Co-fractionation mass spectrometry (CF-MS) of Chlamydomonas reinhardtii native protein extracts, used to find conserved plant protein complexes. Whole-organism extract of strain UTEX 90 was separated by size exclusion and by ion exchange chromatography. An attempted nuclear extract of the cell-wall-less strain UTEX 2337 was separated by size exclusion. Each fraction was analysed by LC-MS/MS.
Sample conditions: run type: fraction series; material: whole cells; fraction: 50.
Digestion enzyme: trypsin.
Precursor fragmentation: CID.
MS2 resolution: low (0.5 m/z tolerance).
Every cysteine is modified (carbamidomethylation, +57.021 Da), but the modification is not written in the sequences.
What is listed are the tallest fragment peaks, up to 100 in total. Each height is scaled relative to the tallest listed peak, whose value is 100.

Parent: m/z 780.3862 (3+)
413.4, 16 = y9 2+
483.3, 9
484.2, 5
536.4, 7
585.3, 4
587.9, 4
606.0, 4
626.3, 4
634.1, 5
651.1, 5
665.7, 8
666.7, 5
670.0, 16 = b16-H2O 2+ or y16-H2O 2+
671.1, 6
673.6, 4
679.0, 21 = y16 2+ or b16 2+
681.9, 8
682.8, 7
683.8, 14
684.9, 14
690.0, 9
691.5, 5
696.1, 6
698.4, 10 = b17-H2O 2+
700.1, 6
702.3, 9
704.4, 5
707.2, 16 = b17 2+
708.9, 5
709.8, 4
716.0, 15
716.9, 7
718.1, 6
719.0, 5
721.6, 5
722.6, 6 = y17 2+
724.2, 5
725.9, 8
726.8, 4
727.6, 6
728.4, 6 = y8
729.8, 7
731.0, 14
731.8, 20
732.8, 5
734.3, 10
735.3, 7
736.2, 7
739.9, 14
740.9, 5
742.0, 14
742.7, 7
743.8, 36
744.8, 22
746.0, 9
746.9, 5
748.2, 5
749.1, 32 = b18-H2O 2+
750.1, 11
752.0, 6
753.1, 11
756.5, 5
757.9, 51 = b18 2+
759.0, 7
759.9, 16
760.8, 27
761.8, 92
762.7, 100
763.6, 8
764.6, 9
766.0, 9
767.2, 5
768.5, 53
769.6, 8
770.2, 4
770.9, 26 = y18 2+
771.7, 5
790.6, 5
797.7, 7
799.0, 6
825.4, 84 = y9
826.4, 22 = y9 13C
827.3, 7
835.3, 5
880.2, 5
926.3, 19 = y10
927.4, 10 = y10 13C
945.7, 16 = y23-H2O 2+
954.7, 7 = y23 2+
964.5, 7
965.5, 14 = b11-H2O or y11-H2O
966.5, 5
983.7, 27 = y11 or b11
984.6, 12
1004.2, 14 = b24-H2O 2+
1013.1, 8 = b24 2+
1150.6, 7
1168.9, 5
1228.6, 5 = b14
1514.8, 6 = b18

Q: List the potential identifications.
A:
1) SESKPAAAGPSSTGGAGTPPASGTPAK	almost certain

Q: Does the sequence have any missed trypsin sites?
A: None.

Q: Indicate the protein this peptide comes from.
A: BSD domain-containing protein (CHLRE_06g284000v5, A0A2K3DPU2), residues 469 to 495.